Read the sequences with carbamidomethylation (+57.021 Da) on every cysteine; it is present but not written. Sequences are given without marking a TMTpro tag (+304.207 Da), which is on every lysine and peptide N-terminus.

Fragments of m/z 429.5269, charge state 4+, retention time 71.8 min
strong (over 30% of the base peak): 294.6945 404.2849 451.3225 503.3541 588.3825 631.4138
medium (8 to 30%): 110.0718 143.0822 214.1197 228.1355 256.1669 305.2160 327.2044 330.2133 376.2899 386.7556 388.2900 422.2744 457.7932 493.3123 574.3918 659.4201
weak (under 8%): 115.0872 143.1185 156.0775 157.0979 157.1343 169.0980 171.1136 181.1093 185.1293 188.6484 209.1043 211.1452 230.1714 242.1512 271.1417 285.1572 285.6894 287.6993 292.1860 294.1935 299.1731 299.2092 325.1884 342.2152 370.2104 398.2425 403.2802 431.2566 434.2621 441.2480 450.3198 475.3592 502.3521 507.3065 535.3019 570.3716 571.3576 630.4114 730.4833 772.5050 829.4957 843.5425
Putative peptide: VVAGVAAALAHK, probability 99%
Modifications: only the fixed ones
Elemental formula: C66[13C]14H137N17[15N]4O19
Calculated mass: 1714.0751 Da
Share of listed intensity explained: 88%
Bonds covered: 11 of 11
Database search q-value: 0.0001
Matched peaks: 110.0718 is imm H, 115.0872 is int AA-CO, 143.0822 is int AA, 143.1185 is int VA-CO, 157.0979 is int GV, 157.1343 is int AL-CO, 171.1136 is int VA, 181.1093 is int AH-CO, 185.1293 is int AL, 209.1043 is int AH, 214.1197 is int AAA, 228.1355 is int VAG, 242.1512 is int VAA, 256.1669 is int AAL, 294.6945 is y2(2+), 299.1731 is int AGVA, 305.2160 is whole tag, 327.2044 is int VAGV, 330.2133 is y3(2+), 376.2899 is a1, 386.7556 is y4(2+), 404.2849 is b1, 422.2744 is y5(2+), 451.3225 is y1, 457.7932 is y6(2+), 475.3592 is a2, 493.3123 is y7(2+), 503.3541 is b2, 570.3716 is y2-H2O, 571.3576 is y9(2+), 574.3918 is b3, 588.3825 is y2, 631.4138 is b4, 659.4201 is y3, 730.4833 is b5, 772.5050 is y4, 843.5425 is y5

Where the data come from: The sample was obtained from Mus musculus. Sample conditions: material: heart. Protease used: trypsin. The measurements used Orbitrap Fusion Lumos as the mass spectrometer and HCD for fragmentation.